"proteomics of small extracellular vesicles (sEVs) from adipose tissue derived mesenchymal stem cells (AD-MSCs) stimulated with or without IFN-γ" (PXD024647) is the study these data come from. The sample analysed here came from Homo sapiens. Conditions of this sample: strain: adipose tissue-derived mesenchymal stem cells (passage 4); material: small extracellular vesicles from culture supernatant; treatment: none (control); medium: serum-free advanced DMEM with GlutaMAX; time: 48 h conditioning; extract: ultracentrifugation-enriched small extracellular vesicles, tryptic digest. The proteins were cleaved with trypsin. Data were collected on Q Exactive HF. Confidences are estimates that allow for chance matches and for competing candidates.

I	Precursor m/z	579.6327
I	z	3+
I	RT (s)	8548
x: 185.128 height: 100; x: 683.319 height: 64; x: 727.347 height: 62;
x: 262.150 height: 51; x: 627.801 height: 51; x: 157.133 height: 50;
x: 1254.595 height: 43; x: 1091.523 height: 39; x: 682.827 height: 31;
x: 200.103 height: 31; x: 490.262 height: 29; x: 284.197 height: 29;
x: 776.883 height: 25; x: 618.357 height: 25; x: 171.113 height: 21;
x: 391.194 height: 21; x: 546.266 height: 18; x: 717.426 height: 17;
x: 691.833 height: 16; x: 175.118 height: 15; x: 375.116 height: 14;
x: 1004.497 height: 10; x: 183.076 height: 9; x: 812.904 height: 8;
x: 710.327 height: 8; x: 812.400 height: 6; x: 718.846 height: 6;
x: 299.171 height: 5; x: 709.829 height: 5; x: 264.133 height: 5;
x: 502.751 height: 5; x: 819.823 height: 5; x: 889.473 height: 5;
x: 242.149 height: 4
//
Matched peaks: y_1 (175.118); y_2 (262.150); y_3 (391.194); y_4 (490.262); y_5 (618.357); y_6 (717.426); y_7 (889.473); y_8 (1004.497); y_8++ (502.751); y_9 (1091.523); y_9++ (546.266); y_10 (1254.595); y_10++ (627.801); y_11++ (691.833); y_12++ (727.347); y_13++ (776.883); y_14++ (812.400); b_2 (185.128); b_3 (284.197); y_11-H2O++ (682.827); y_11-NH3++ (683.319); y_12-NH3++ (718.846); a_2 (157.133); int(AV) (171.113); int(AQ) (200.103); int(AVA) (242.149); int(VAQ) (299.171); int(SDD(cam)) (375.116); y_14++ isotope (812.904)
Interpretation: IAVAQYSDD(cam)VKVESR
Chance of being right: 85%
Monoisotopic mass: 1735.8741 Da | Intensity explained: 96% | Bonds covered: 14 of 14 | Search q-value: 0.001 | From protein: Collagen alpha-3(VI) chain (COL6A3, P12111) | Location: 875-889 | Observed mass: 1735.876 Da